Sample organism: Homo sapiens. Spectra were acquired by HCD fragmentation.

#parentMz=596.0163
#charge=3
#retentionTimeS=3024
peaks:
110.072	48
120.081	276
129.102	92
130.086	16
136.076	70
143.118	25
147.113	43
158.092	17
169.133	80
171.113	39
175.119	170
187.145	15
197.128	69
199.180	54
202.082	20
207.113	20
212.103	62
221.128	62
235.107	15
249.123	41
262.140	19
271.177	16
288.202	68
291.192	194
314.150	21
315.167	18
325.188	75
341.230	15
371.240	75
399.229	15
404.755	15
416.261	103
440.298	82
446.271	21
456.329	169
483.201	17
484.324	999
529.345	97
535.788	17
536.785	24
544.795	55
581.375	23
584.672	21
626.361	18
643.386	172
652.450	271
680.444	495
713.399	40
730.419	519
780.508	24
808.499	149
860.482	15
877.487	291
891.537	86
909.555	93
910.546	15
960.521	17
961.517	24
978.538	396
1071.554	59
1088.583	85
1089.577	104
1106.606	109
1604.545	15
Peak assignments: 175.119 [y1], 288.202 [y2], 416.261 [y3], 529.345 [y4], 643.386 [y5], 730.419 [y6], 877.487 [y7], 978.538 [y8], 371.240 [b3], 484.324 [b4], 581.375 [b5], 291.192 [b5++], 680.444 [b6], 808.499 [b7], 404.755 [b7++], 909.555 [b8], 158.092 [y1-NH3], 271.177 [y2-NH3], 626.361 [y5-NH3], 713.399 [y6-NH3], 960.521 [y8-H2O], 961.517 [y8-NH3], 1088.583 [y9-H2O], 1089.577 [y9-NH3], 544.795 [y9-H2O++], 891.537 [b8-H2O], 446.271 [b8-H2O++], 456.329 [a4], 652.450 [a6], 780.508 [a7], 169.133 [int. PV-CO], 197.128 [int. PV], 202.082 [int. SN], 207.113 [int. FS-CO], 221.128 [int. TF-CO], 235.107 [int. FS], 249.123 [int. TF], 315.167 [int. SNL], 325.188 [int. PVQ], 120.081 [imm F]
Sequences that fit:
- RITIPVQTFSNLQIR - 99%
Calculated mass: 1785.0261 Da; Bond coverage: 12 of 14; From protein: Glial fibrillary acidic protein (GFAP, P14136); Position in protein: 376-390; Species: Homo sapiens; Measured neutral mass: 1785.027 Da